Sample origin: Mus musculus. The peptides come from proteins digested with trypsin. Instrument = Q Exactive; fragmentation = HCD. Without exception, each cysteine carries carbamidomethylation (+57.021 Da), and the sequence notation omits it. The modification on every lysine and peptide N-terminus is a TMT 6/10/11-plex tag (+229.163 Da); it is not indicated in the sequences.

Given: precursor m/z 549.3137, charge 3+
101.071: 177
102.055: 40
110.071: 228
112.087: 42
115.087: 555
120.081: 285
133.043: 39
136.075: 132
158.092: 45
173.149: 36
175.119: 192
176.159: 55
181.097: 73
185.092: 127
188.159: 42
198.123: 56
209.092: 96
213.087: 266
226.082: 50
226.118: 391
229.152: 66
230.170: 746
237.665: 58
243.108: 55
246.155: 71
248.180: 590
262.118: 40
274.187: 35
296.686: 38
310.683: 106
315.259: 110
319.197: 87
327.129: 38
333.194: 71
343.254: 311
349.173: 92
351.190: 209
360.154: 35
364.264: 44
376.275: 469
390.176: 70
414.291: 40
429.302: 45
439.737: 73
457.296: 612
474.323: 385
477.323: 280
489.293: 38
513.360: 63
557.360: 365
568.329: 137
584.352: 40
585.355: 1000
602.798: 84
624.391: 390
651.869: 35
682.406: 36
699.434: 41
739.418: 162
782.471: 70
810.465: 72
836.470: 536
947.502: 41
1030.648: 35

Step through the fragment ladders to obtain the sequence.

Precursor record: m/z 549.3137 | charge 3+ | neutral mass 1644.919 Da.

The y series is read from the C-terminus and starts from water plus a proton (19.018):
y1 376.275: +357.257 = K(+229.16)
y2 477.323: +101.048 = T
y3 624.391: +147.068 = F
y4 739.418: +115.027 = D
y5 836.470: +97.052 = P
MH+ exceeds the last y ion by 809.46, corresponding to a gap of unknown composition

b series from the N-terminal end, starting value H+ (1.007):
b1 343.254: +342.247 = L/I with the terminal +229.16
b2 457.296: +114.042 = N
b3 585.355: +128.059 = Q
b4 682.406: +97.051 = P
b5 810.465: +128.059 = Q

The matching sequence is LNQPQPDFTK, which has a calculated mass of 1644.924 Da. Caveat: nothing in these steps tells L from I.

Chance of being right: 0.99
Matched peaks: 101.071 is Q immonium, 120.081 is F immonium, 185.092 is internal PD-CO, 198.123 is internal QP-CO, 213.087 is internal PD, 226.118 is internal QP, 230.170 is cleaved tag, 243.108 is internal NQ, 315.259 is a_1, 343.254 is b_1, 360.154 is internal PDF, 376.275 is y_1, 429.302 is a_2, 457.296 is b_2, 477.323 is y_2, 557.360 is a_3, 568.329 is b_3-NH3, 585.355 is b_3, 624.391 is y_3, 682.406 is b_4, 739.418 is y_4, 782.471 is a_5, 810.465 is b_5, 836.470 is y_5, 947.502 is y_6-NH3